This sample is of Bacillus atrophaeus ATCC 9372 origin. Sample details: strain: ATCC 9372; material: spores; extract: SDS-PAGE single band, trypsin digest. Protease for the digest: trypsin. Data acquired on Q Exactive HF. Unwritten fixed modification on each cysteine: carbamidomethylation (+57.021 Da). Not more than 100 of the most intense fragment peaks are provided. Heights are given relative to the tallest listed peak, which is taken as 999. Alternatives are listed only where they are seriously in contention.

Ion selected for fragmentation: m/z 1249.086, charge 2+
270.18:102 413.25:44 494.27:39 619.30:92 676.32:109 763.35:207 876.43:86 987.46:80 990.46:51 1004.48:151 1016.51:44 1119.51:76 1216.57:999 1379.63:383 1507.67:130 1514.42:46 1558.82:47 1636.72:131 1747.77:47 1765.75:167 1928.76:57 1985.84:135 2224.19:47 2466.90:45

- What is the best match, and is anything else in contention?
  {"LVGLEGYEEQYPDQLSGGMQQR": "99%"}

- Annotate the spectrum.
  270.18 [b3+] | 619.30 [y5+] | 676.32 [y6+] | 763.35 [y7+] | 876.43 [y8+] | 987.46 [y9-NH3+] | 990.46 [b9+] | 1004.48 [y9+] | 1119.51 [y10+] | 1216.57 [y11+] | 1379.63 [y12+] | 1507.67 [y13+] | 1636.72 [y14+] | 1747.77 [y15-H2O+] | 1765.75 [y15+] | 1985.84 [y17+]

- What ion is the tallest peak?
  The peak at m/z 1216.57 belongs to y11+, i.e. the last 11 residues (PDQLSGGMQQR), charge 1+.

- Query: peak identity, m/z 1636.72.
  The annotation at m/z 1636.72 is y14+, which stands for the last 14 residues (EQYPDQLSGGMQQR), charge 1+.

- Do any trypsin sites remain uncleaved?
  No missed sites.

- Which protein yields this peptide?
  Quaternary amine transport ATP-binding protein (BATR1942_20135, A0ABM5M468), residues 156 to 177.